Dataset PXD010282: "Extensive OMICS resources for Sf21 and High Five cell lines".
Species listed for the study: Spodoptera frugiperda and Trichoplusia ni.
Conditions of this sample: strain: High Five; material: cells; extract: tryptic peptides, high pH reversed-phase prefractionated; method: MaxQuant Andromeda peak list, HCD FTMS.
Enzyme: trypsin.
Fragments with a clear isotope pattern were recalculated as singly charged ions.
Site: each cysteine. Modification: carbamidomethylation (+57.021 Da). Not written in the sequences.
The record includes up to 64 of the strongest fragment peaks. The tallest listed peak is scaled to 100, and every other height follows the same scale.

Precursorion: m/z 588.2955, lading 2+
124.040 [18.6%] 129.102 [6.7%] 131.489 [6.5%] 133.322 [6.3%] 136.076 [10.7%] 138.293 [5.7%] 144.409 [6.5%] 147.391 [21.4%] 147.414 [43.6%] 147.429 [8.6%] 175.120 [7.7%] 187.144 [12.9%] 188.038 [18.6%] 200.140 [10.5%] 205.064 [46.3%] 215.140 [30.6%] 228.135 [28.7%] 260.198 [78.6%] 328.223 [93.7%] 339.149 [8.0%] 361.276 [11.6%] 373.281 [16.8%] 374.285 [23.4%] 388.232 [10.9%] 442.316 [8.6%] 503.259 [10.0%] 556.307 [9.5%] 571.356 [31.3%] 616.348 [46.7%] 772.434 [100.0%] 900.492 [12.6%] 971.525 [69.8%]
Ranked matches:
1) GM(ox)AQGVLDNVR (0.99)
Elemental formula: C47H82N16O17S; Error: -0.0 ppm; From protein: Alpha-mannosidase (LOC113499077, A0A7E5W3N8); Residues: 982-992; Species: Trichoplusia ni; Residues the ladder does not order: G1-M2, G5-V6, N9-V10
Interpreted peaks:
124.040 [18.6%] [unknown] 129.102 [6.7%] [unknown] 131.489 [6.5%] [unknown] 133.322 [6.3%] [unknown] 136.076 [10.7%] [unknown] 138.293 [5.7%] [unknown] 144.409 [6.5%] [unknown] 147.391 [21.4%] [unknown] 147.414 [43.6%] [unknown] 147.429 [8.6%] [unknown] 175.120 [7.7%] [y1] 187.144 [12.9%] [unknown] 188.038 [18.6%] [unknown] 200.140 [10.5%] [unknown] 205.064 [46.3%] [b2] 215.140 [30.6%] [unknown] 228.135 [28.7%] [unknown] 260.198 [78.6%] [unknown] 328.223 [93.7%] [unknown] 339.149 [8.0%] [unknown] 361.276 [11.6%] [unknown] 373.281 [16.8%] [unknown] 374.285 [23.4%] [unknown] 388.232 [10.9%] [y3] 442.316 [8.6%] [unknown] 503.259 [10.0%] [y4] 556.307 [9.5%] [unknown] 571.356 [31.3%] [unknown] 616.348 [46.7%] [y5] 772.434 [100.0%] [y7] 900.492 [12.6%] [y8] 971.525 [69.8%] [y9]